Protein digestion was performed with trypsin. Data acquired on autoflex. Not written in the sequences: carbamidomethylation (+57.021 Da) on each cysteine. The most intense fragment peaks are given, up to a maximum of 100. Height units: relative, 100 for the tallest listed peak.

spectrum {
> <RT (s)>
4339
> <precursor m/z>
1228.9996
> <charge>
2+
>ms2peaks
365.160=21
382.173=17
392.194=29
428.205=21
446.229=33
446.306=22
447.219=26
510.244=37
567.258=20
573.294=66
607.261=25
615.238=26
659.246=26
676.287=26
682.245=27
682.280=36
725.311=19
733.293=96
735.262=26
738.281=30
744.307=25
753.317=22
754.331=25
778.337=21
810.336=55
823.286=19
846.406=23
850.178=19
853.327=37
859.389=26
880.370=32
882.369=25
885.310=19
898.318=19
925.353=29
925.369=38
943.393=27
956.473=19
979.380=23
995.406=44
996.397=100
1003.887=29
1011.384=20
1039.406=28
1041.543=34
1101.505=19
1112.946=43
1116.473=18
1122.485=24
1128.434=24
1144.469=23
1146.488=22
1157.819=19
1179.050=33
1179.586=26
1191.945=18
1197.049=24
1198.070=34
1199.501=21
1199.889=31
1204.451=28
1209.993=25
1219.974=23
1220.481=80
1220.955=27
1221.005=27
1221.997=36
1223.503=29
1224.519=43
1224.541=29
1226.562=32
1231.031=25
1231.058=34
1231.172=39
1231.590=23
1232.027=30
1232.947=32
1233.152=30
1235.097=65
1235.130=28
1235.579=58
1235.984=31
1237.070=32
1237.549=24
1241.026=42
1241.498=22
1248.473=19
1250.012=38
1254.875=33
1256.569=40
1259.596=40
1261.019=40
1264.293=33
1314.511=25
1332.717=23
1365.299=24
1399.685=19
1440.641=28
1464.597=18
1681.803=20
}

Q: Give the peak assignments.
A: y4 (446.229), y6 (676.287), y7 (733.293), y8 (880.370), y9 (995.406), y11 (1199.501), y12 (1314.511), b3 (382.173), b5 (510.244), b6 (567.258), b7 (682.280), b8 (753.317), b9 (810.336), b10 (925.369), b11 (996.397), y6-NH3 (659.246), precursor-H2O^2+ (1219.974), precursor-NH3^2+ (1220.481)

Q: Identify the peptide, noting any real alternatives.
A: AYFAGGDAGDAFDGFDFGDDPSDK, 99%

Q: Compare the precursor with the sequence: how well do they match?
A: The calculated m/z is 1228.9931, so the error is +5.3 ppm.

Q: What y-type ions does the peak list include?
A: y4, y6, y7, y8, y9, y11 and y12.

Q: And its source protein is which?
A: Fibrinogen gamma chain (FGG, P02679), residues 305 to 328.

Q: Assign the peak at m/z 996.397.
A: The ion observed at m/z 996.397 is b11. It represents the first 11 residues (AYFAGGDAGDA), charge 1+.